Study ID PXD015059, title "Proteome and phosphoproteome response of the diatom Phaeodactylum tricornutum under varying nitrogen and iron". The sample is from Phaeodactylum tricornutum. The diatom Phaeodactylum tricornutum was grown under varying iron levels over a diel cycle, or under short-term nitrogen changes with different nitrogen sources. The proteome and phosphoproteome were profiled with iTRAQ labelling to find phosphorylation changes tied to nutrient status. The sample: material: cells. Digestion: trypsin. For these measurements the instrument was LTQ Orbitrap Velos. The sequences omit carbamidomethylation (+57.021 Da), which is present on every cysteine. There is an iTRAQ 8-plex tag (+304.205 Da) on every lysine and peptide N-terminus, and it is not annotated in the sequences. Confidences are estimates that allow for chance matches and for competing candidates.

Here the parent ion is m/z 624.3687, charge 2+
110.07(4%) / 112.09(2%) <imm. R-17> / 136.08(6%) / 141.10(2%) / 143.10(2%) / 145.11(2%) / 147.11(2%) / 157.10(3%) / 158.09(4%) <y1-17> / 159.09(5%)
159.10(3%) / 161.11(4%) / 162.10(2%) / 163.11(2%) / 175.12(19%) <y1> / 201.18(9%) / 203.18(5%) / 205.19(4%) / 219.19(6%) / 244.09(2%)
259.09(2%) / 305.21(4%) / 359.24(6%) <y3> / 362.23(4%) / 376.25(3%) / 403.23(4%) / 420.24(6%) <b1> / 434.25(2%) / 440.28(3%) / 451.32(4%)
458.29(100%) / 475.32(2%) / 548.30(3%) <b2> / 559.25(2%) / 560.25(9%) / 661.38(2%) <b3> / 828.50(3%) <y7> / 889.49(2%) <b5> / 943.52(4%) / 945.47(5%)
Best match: DQILDALR
How sure: confident, 98%
Share of listed intensity explained: 18%; Bonds covered: 5 of 7; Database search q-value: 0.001; Protein match: Kinase (PTTT1_LOCUS51532, A0A8J9X8E0); Position in protein: 264-271; Species: Phaeodactylum tricornutum; Neutral mass: 1246.723 Da